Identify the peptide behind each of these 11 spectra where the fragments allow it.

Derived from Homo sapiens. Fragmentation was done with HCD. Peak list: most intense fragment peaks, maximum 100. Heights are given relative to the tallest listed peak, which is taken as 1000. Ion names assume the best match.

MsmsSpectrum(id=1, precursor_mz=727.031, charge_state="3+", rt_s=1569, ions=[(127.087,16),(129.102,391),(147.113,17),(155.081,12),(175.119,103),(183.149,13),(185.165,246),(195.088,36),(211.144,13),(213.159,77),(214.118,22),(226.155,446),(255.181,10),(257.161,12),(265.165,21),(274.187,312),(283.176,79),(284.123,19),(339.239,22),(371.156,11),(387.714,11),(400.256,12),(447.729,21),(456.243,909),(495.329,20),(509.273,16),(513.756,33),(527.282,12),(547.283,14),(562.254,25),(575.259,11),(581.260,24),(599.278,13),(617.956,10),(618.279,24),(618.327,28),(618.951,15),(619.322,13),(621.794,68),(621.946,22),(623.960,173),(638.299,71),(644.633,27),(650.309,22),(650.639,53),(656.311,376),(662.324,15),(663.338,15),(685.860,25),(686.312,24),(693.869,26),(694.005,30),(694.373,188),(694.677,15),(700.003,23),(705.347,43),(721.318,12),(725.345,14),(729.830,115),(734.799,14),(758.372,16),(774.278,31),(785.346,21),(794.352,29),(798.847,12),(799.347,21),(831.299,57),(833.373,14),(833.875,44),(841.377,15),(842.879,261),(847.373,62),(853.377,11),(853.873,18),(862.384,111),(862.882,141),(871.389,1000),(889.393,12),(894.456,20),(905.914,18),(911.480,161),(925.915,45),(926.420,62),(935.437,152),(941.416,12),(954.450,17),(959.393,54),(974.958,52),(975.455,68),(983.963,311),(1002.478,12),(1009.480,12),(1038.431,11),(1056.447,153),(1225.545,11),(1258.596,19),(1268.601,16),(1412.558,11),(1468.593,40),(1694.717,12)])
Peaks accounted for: 175.119 [y1 +R]; 274.187 [y2 +V]; 547.283 [y5 +SGE]; 387.714 [y7²⁺ +RA]; 911.480 [y8 +H]; 456.243 [y8²⁺]; 513.756 [y9²⁺ +D]; 621.794 [y11²⁺ +SE]; 686.312 [y12²⁺ +E]; 729.830 [y13²⁺ +S]; 794.352 [y14²⁺ +E]; 842.879 [y15²⁺ +P]; 871.389 [y16²⁺ +G]; 935.437 [y17²⁺ +K]; 623.960 [y17³⁺]; 983.963 [y18²⁺ +P]; 656.311 [y18³⁺]; 694.005 [y19³⁺ +L]; 213.159 [b2 +VL]; 495.329 [b5 +PKG]; 1268.601 [b12]; 257.161 [y2-NH3]; 894.456 [y8-NH3]; 447.729 [y8-NH3²⁺]; 1009.480 [y9-NH3]; 1225.545 [y11-NH3]; 721.318 [y13-NH3²⁺]; 785.346 [y14-H2O²⁺]; 833.875 [y15-H2O²⁺]; 862.384 [y16-H2O²⁺]; 862.882 [y16-NH3²⁺]; 974.958 [y18-H2O²⁺]; 975.455 [y18-NH3²⁺]; 211.144 [b4-NH3²⁺]; 185.165 [a2]; 127.087 [internal-GP-CO]; 155.081 [internal-GP]; 226.155 [internal-PK]; 283.176 [internal-PKG]; 284.123 [internal-GPE]; 339.239 [internal-LPK]; 371.156 [internal-GPES]; 509.273 [internal-PKGPE]
Best candidate: VLPKGPESESEDHRASGEVR, 0.99
Modifications: none; Observed mass: 2178.071 Da

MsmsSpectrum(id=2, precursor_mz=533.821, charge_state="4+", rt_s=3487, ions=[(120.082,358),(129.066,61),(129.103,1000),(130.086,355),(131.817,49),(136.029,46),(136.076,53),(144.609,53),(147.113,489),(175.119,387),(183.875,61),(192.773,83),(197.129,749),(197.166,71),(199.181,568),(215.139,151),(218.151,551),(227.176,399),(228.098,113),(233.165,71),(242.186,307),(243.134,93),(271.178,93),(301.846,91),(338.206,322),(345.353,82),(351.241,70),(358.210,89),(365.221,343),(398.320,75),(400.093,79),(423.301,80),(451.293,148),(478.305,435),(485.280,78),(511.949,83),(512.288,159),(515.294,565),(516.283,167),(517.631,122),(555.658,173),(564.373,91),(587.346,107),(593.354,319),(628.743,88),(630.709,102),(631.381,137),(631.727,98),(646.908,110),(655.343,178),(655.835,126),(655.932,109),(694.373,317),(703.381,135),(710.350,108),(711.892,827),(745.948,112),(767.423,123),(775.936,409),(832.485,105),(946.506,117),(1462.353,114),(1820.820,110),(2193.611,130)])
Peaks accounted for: 147.113 [y1 +K]; 218.151 [y2 +A]; 365.221 [y3 +F]; 478.305 [y4 +I]; 694.373 [y6 +SE]; 655.343 [y11²⁺]; 711.892 [y12²⁺ +L]; 775.936 [y13²⁺ +K]; 517.631 [y13³⁺]; 655.932 [b11²⁺]; 129.103 [y1-H2O]; 130.086 [y1-NH3]; 703.381 [y12-NH3²⁺]; 767.423 [y13-NH3²⁺]; 646.908 [b11-H2O²⁺]; 242.186 [a2]; 120.082 [immonium F]
Best candidate: [Acetyl]-KVAIKKLSRPFQSEIFAK, 0.98
Modifications: acetylation on the N-terminus; Observed mass: 2131.255 Da

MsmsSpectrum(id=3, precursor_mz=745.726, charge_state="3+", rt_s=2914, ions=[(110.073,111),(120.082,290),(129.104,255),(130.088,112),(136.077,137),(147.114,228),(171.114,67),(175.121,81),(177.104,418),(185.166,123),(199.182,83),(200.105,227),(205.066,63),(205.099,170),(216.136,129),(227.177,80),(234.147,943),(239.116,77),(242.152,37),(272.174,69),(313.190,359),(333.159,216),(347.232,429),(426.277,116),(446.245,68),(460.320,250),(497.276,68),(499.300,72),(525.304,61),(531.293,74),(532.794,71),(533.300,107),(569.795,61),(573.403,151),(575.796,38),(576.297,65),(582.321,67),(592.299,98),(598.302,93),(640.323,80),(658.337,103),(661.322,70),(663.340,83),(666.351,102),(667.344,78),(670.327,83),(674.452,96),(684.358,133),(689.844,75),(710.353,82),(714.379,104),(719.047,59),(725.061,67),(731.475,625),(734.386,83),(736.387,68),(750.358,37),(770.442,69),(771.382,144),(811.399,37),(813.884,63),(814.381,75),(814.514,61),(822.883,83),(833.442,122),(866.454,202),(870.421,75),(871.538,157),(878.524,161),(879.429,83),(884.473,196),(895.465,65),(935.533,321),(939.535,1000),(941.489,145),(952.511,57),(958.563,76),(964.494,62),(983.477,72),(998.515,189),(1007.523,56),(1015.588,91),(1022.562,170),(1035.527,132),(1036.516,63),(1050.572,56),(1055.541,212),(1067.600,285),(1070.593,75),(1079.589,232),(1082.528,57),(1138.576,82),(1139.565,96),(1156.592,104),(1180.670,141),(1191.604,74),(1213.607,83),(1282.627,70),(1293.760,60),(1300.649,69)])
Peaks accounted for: 147.114 [y1 +K]; 234.147 [y2 +S]; 347.232 [y3 +L]; 460.320 [y4 +L]; 573.403 [y5 +L]; 674.452 [y6 +T]; 731.475 [y7 +G]; 935.533 [y9 +GM[Oxidation]]; 1022.562 [y10 +S]; 1079.589 [y11 +G]; 895.465 [y19²⁺]; 205.099 [b2 +GF]; 333.159 [b3 +Q]; 446.245 [b4 +L]; 684.358 [b6 +TH]; 771.382 [b7 +S]; 884.473 [b8 +L]; 941.489 [b9 +G]; 998.515 [b10 +G]; 1055.541 [b11 +G]; 1156.592 [b12 +T]; 1213.607 [b13 +G]; 1300.649 [b14 +S]; 129.104 [y1-H2O]; 130.088 [y1-NH3]; 216.136 [y2-H2O]; 814.514 [y8-CH4SO]; 871.538 [y9-CH4SO]; 958.563 [y10-CH4SO]; 1015.588 [y11-CH4SO]; 531.293 [y11-H2O²⁺]; 667.344 [y15-H2O²⁺]; 1007.523 [y21-NH3²⁺]; 866.454 [b8-H2O]; 1138.576 [b12-H2O]; 1139.565 [b12-NH3]; 569.795 [b12-H2O²⁺]; 598.302 [b13-H2O²⁺]; 1282.627 [b14-H2O]; 670.327 [b15-H2O²⁺]; 822.883 [b18-H2O²⁺]; 879.429 [b19-H2O²⁺]; 1036.516 [b22-NH3²⁺]; 177.104 [a2]; 171.114 [internal-LG]; 199.182 [internal-LL-CO]; 205.066 [internal-GM[Oxidation]]; 227.177 [internal-LL]; 239.116 [internal-TH]; 242.152 [internal-QL]; 110.073 [immonium H]; 120.082 [immonium F]
Best candidate: GFQLTHSLGGGTGSGM[Oxidation]GTLLLSK, 0.50; or GFQLTHSLGGGTGSGM[Oxidation]GTLLISK, 0.50
These differ only by I and L, which have the same mass.
Observed mass: 2234.156 Da

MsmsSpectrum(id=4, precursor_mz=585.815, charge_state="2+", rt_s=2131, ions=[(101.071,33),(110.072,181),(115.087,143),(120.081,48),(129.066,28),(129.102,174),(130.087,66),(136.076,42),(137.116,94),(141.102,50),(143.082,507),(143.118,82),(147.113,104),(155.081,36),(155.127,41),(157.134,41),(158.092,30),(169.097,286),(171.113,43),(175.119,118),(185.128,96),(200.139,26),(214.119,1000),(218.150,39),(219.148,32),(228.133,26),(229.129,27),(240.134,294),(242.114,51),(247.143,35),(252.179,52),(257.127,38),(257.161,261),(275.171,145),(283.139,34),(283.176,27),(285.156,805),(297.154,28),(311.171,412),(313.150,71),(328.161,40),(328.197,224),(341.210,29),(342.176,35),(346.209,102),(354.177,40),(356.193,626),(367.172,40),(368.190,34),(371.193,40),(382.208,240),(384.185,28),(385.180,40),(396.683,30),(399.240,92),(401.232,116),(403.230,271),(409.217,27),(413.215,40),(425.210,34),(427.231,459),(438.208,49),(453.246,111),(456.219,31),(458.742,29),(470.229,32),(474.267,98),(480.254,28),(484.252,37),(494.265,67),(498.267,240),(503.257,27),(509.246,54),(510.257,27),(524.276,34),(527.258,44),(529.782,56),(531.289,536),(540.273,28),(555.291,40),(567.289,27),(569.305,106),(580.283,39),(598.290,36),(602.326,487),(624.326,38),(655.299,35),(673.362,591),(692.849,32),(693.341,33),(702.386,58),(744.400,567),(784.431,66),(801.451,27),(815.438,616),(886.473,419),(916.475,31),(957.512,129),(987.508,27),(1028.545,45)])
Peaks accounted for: 147.113 [y1 +K]; 218.150 [y2 +A]; 275.171 [y3 +G]; 346.209 [y4 +A]; 403.230 [y5 +G]; 474.267 [y6 +A]; 531.289 [y7 +G]; 602.326 [y8 +A]; 673.362 [y9 +A]; 744.400 [y10 +A]; 815.438 [y11 +A]; 886.473 [y12 +A]; 957.512 [y13 +A]; 1028.545 [y14 +A]; 143.082 [b2 +AA]; 214.119 [b3 +A]; 285.156 [b4 +A]; 356.193 [b5 +A]; 427.231 [b6 +A]; 498.267 [b7 +A]; 569.305 [b8 +A]; 129.102 [y1-H2O]; 130.087 [y1-NH3]; 200.139 [y2-H2O]; 257.161 [y3-H2O]; 328.197 [y4-H2O]; 409.217 [b6-H2O]; 480.254 [b7-H2O]; 115.087 [a2]; 101.071 [internal-AG-CO]; 129.066 [internal-AG]
Best candidate: AAAAAAAAAGAGAGAK, 0.99
Modifications: none; Observed mass: 1169.615 Da

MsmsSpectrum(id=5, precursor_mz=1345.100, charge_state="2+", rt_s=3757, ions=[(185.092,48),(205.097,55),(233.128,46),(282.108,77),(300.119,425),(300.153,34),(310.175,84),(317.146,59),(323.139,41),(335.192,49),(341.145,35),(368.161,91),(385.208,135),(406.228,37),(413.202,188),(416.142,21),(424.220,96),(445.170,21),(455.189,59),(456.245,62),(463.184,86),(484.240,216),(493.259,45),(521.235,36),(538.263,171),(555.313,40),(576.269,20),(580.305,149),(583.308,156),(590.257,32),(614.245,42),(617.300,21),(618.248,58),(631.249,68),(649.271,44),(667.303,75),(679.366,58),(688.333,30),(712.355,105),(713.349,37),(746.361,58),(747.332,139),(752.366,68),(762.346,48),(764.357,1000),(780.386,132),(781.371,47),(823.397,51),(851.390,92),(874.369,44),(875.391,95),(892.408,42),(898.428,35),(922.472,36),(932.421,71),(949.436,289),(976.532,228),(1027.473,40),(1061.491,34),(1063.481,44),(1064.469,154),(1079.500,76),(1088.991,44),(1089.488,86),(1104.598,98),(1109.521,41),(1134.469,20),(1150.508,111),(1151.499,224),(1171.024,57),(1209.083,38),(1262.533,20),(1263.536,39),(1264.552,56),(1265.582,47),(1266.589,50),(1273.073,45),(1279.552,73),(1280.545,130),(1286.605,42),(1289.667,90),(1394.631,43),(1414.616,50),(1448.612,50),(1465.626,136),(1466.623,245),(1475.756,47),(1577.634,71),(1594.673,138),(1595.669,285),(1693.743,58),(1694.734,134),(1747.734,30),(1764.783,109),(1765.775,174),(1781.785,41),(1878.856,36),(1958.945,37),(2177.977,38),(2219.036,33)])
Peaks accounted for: 310.175 [y2 +YK]; 424.220 [y3 +N]; 538.263 [y4 +N]; 667.303 [y5 +E]; 764.357 [y6 +P]; 892.408 [y7 +Q]; 949.436 [y8 +G]; 1064.469 [y9 +N[Deamidated]]; 1151.499 [y10 +S]; 1280.545 [y11 +E]; 1466.623 [y12 +W]; 1595.669 [y13 +E]; 1694.734 [y14 +V]; 1781.785 [y15 +S]; 521.235 [y4-NH3]; 746.361 [y6-H2O]; 747.332 [y6-NH3]; 875.391 [y7-NH3]; 932.421 [y8-NH3]; 1134.469 [y10-NH3]; 1262.533 [y11-H2O]; 1448.612 [y12-H2O]; 1577.634 [y13-H2O]; 282.108 [internal-PSD-H2O]; 300.119 [internal-PSD]; 341.145 [internal-PEN]; 368.161 [internal-GFY]; 413.202 [internal-PSDI]; 445.170 [internal-EWE]; 455.189 [internal-PENN]; 463.184 [internal-YPSD]
Best candidate: KGFYPSDISVEWESN[Deamidated]GQPENNYK, 0.99
Modifications: deamidation on N15; Observed mass: 2688.185 Da

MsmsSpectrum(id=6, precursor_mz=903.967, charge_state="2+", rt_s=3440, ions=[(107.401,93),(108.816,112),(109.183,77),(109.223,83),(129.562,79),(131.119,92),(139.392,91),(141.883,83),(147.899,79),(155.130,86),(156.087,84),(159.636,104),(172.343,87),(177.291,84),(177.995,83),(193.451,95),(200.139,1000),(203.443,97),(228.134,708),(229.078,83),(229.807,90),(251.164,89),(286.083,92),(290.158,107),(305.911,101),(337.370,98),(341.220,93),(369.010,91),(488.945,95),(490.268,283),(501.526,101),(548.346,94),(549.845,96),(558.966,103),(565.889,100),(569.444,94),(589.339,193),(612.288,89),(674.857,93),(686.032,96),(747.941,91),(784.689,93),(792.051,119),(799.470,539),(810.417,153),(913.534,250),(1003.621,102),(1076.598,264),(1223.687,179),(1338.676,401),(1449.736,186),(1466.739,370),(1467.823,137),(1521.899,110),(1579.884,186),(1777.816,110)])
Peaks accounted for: 490.268 [y5]; 589.339 [y6 +V]; 799.470 [y8 +PL]; 1076.598 [y10 +YN]; 1338.676 [y12 +DF]; 1466.739 [y13 +Q]; 228.134 [b2 +NI]; 341.220 [b3 +I]; 200.139 [a2]
Best candidate: NIIQDFYNPLVASGQK, 0.90
Modifications: none; Observed mass: 1805.919 Da

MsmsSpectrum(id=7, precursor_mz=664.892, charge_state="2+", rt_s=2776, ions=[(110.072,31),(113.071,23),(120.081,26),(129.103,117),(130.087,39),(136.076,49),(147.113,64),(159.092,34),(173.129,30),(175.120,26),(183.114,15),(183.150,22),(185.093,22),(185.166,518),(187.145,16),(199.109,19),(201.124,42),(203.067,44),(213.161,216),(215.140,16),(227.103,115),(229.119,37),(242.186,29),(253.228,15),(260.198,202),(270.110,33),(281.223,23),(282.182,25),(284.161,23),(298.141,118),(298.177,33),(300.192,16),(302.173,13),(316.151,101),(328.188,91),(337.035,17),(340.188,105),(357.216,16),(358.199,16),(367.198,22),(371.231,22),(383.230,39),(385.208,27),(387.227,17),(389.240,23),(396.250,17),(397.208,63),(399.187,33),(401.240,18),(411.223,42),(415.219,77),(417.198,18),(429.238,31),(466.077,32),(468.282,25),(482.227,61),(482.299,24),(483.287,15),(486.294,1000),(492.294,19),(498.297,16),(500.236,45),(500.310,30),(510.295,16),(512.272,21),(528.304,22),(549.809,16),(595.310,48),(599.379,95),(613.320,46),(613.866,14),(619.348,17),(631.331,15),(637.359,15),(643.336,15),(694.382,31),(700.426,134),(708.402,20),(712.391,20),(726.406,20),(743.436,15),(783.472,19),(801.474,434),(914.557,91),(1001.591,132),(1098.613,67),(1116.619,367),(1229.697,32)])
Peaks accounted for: 147.113 [y1 +K]; 260.198 [y2 +L]; 389.240 [y3 +E]; 486.294 [y4 +P]; 599.379 [y5 +I]; 700.426 [y6 +T]; 801.474 [y7 +T]; 401.240 [y7²⁺]; 914.557 [y8 +L]; 1001.591 [y9 +S]; 1116.619 [y10 +D]; 1229.697 [y11 +L]; 213.161 [b2 +VL]; 328.188 [b3 +D]; 415.219 [b4 +S]; 528.304 [b5 +L]; 129.103 [y1-H2O]; 130.087 [y1-NH3]; 242.186 [y2-H2O]; 371.231 [y3-H2O]; 468.282 [y4-H2O]; 492.294 [y9-H2O²⁺]; 1098.613 [y10-H2O]; 549.809 [y10-H2O²⁺]; 397.208 [b4-H2O]; 510.295 [b5-H2O]; 712.391 [b7-H2O]; 185.166 [a2]; 300.192 [a3]; 387.227 [a4]; 500.310 [a5]; 173.129 [internal-SL-CO]; 183.114 [internal-SL-H2O]; 187.145 [internal-LT-CO]; 199.109 [internal-PE-CO]; 201.124 [internal-SL]; 203.067 [internal-DS]; 215.140 [internal-LT]; 227.103 [internal-PE]; 229.119 [internal-LD]; 284.161 [internal-SLT-H2O]; 298.141 [internal-LDS-H2O]; 302.173 [internal-SLT]; 316.151 [internal-LDS]; 340.188 [internal-IPE]; 417.198 [internal-DSLT]; 429.238 [internal-LDSL]
Best candidate: VLDSLTTIPELK, 0.99
Modifications: none; Observed mass: 1327.769 Da

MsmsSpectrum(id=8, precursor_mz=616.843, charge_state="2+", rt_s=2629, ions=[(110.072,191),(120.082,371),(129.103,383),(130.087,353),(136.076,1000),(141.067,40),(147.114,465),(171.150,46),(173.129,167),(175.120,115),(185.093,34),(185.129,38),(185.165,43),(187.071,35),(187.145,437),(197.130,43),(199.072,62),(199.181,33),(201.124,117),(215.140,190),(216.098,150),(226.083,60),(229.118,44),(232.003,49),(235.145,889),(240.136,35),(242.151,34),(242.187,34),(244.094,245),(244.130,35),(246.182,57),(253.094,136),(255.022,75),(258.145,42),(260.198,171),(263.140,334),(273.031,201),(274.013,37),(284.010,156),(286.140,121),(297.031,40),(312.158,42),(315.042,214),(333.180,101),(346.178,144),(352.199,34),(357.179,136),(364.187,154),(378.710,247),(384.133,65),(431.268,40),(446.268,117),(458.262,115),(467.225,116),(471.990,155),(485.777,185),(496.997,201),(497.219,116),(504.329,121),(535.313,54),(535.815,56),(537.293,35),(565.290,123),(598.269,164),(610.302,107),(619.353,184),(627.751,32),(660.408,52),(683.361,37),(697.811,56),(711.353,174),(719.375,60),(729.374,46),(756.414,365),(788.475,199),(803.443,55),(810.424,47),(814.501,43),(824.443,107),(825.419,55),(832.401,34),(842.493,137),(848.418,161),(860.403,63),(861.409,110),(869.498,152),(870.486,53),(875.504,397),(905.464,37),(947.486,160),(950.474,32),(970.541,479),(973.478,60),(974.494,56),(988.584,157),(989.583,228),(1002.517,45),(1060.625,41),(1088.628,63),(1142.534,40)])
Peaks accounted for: 147.114 [y1 +K]; 260.198 [y2 +L]; 504.329 [y4 +MI]; 619.353 [y5 +D]; 756.414 [y6 +H]; 378.710 [y6²⁺]; 869.498 [y7 +L]; 970.541 [y8 +T]; 485.777 [y8²⁺]; 535.313 [y9²⁺ +V]; 263.140 [b2 +YV]; 364.187 [b3 +T]; 729.374 [b6 +LHD]; 860.403 [b7 +M]; 973.478 [b8 +I]; 129.103 [y1-H2O]; 130.087 [y1-NH3]; 242.187 [y2-H2O]; 346.178 [b3-H2O]; 711.353 [b6-H2O]; 235.145 [a2]; 173.129 [internal-VT-CO]; 187.145 [internal-TL-CO]; 197.130 [internal-TL-H2O]; 201.124 [internal-VT]; 215.140 [internal-TL]; 253.094 [internal-HD]; 352.199 [internal-TLH]; 467.225 [internal-TLHD]; 497.219 [internal-LHDM]; 110.072 [immonium H]; 136.076 [immonium Y]; 535.815 [y9²⁺ M+1]
Best candidate: YVTLHDMILK, 0.99
Modifications: none; Observed mass: 1231.671 Da

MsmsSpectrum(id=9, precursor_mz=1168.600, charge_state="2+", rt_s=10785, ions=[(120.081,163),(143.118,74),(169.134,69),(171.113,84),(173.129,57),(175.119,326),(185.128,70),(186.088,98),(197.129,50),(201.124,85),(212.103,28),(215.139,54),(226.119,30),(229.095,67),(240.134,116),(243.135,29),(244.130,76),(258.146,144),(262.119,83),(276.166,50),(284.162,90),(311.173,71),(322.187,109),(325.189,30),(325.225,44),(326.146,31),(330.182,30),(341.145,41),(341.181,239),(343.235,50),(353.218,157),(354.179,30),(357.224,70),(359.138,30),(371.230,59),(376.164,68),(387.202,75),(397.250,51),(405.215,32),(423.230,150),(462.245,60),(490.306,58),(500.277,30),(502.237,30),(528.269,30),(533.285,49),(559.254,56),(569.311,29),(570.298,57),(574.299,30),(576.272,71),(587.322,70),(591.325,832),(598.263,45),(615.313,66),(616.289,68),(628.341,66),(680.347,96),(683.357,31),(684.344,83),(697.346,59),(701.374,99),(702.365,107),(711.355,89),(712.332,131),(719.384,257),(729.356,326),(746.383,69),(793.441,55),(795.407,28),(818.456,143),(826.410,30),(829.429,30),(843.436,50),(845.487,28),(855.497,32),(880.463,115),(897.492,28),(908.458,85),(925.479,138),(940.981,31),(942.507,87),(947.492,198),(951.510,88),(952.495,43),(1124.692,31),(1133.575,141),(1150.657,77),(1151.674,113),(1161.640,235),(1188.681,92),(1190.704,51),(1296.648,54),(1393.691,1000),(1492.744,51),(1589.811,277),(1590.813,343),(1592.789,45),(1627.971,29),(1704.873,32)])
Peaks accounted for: 175.119 [y1 +R]; 322.187 [y2 +F]; 423.230 [y3 +T]; 591.325 [y5 +PA]; 719.384 [y6 +Q]; 818.456 [y7 +V]; 947.492 [y8 +E]; 1133.575 [y9 +W]; 1296.648 [y10 +Y]; 1393.691 [y11 +P]; 697.346 [y11²⁺]; 1492.744 [y12 +V]; 1589.811 [y13 +P]; 795.407 [y13²⁺]; 171.113 [b2 +GI]; 258.146 [b3 +S]; 371.230 [b4 +L]; 746.383 [b7 +FNN]; 843.436 [b8 +P]; 942.507 [b9 +V]; 574.299 [y5-NH3]; 701.374 [y6-H2O]; 702.365 [y6-NH3]; 240.134 [b3-H2O]; 353.218 [b4-H2O]; 615.313 [b6-NH3]; 729.356 [b7-NH3]; 826.410 [b8-NH3]; 925.479 [b9-NH3]; 143.118 [a2]; 343.235 [a4]; 169.134 [internal-PV-CO]; 173.129 [internal-IS-CO]; 197.129 [internal-PV]; 201.124 [internal-IS]; 212.103 [internal-NP]; 226.119 [internal-QP]; 229.095 [internal-NN]; 262.119 [internal-FN]; 311.173 [internal-NPV]; 325.189 [internal-VQP]; 326.146 [internal-NNP]; 376.164 [internal-FNN]; 120.081 [immonium F]; 1590.813 [y13 M+1]
Best candidate: GISLFNNPVPYWEVQPATFR picked at isotope +1, 0.90
Modifications: none; Observed mass: 2335.185 Da (M+1 peak)

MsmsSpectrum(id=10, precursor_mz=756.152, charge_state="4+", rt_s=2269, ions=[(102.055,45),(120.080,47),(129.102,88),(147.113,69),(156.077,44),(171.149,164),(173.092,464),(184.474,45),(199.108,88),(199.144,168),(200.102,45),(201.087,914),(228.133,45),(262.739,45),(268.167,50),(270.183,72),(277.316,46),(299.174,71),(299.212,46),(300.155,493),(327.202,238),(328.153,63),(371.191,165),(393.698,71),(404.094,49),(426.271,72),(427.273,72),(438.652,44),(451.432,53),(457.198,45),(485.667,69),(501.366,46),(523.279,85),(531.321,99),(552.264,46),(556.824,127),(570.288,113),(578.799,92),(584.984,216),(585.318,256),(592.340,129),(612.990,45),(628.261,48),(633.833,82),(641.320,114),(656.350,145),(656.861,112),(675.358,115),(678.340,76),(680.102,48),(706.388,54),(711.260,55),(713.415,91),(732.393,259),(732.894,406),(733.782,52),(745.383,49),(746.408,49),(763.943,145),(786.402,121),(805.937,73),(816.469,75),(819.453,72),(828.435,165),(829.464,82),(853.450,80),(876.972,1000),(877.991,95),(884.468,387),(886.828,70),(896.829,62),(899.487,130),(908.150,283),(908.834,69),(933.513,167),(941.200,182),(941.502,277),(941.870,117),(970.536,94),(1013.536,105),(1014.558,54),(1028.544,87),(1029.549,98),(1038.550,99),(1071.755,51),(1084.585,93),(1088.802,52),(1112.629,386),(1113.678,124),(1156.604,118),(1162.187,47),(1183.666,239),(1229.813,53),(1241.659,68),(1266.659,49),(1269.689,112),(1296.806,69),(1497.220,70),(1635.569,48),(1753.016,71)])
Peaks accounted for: 147.113 [y1 +K]; 1112.629 [y11]; 556.824 [y11²⁺]; 1183.666 [y12 +A]; 592.340 [y12²⁺]; 876.972 [y17²⁺]; 584.984 [y17³⁺]; 933.513 [y18²⁺ +L]; 884.468 [y25³⁺]; 908.150 [y26³⁺ +A]; 201.087 [b2 +AE]; 300.155 [b3 +V]; 371.191 [b4 +A]; 129.102 [y1-H2O]; 585.318 [y6-NH3]; 173.092 [a2]; 200.102 [internal-AQ]; 268.167 [internal-VAP]; 328.153 [internal-PET]; 102.055 [immonium E]
Best candidate: AEVAPVKDM[Oxidation]AQLPETEIAPAKDVAPSTVK, 0.90
Modifications: oxidation on M9; Observed mass: 3020.579 Da

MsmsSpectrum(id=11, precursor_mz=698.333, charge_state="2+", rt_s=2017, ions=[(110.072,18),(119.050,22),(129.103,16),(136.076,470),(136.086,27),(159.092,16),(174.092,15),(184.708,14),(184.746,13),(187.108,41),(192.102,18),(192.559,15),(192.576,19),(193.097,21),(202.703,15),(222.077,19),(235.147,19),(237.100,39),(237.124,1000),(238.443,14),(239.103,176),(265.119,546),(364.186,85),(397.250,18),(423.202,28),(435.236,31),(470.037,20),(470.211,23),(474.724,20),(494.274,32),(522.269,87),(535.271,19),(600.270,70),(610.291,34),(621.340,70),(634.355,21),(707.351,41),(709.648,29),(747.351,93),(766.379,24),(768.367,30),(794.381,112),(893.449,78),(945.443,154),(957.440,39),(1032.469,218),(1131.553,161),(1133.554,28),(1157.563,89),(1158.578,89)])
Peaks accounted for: 239.103 [y2 +YG]; 610.291 [y7]; 747.351 [y8 +H]; 945.443 [y10 +PT]; 1032.469 [y11 +S]; 1131.553 [y12 +V]; 265.119 [b2 +TY]; 364.186 [b3 +V]; 1157.563 [b12]; 768.367 [b7-H2O]; 237.124 [a2]; 187.108 [internal-VS]; 423.202 [internal-SPTH]; 435.236 [internal-PTHV]; 110.072 [immonium H]; 136.076 [immonium Y]
Best candidate: TYVSPTHVGSGAYG, 0.90
Modifications: none; Observed mass: 1394.651 Da